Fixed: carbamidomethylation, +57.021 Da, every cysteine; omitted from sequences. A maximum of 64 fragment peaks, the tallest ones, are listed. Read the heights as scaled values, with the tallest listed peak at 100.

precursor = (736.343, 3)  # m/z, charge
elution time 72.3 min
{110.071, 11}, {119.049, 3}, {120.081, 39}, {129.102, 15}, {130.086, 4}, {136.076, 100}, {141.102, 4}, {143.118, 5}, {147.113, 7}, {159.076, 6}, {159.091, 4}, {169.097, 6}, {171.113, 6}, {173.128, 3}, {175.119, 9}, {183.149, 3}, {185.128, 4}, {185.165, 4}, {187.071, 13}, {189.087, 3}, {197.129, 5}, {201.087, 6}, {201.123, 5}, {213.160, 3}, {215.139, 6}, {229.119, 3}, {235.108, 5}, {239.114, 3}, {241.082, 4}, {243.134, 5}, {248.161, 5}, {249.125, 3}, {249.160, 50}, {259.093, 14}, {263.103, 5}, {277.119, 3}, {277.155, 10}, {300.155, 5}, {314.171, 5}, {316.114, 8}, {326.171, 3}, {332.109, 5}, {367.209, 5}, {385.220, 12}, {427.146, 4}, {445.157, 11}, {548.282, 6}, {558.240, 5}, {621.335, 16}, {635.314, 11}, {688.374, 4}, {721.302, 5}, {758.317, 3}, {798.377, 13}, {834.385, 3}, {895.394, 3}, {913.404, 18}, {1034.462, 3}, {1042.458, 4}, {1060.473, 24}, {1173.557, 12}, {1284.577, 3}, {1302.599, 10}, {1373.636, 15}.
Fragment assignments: {"147.11": "y1", "248.16": "y2", "385.22": "y3", "548.28": "y4", "635.31": "y5", "798.38": "y6", "913.40": "y7", "1060.47": "y8", "1173.56": "y9", "1302.60": "y10", "1373.64": "y11", "277.16": "b2", "721.30": "b6", "834.39": "b7", "1034.46": "b9", "129.10": "y1-H2O", "130.09": "y1-NH3", "367.21": "y3-H2O", "895.39": "y7-H2O", "1042.46": "y8-H2O", "1284.58": "y10-H2O", "249.16": "a2", "143.12": "internal LG-CO", "159.08": "internal GE-CO", "171.11": "internal LG", "185.13": "internal IA", "187.07": "internal GE", "201.09": "internal AE", "215.14": "internal EI-CO", "235.11": "internal FD-CO", "239.11": "internal HT", "241.08": "internal EE-H2O", "243.13": "internal EI", "259.09": "internal EE", "263.10": "internal FD", "300.16": "internal LGE", "314.17": "internal EIA", "316.11": "internal GEE", "445.16": "internal GEEE", "110.07": "immonium H", "120.08": "immonium F", "136.08": "immonium Y"}
Peptide: YLGEEEIAELFDYSYHTK (confidence 99%)
Modified residues: none; Elemental formula: C102H143N21O34; Theoretical neutral mass: 2206.0106 Da; Share of listed intensity explained: 83%; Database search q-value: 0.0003; Precursor neutral mass: 2206.007 Da

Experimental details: Peptides were produced with trypsin as the protease. These are HCD spectra acquired on Orbitrap Exploris 480.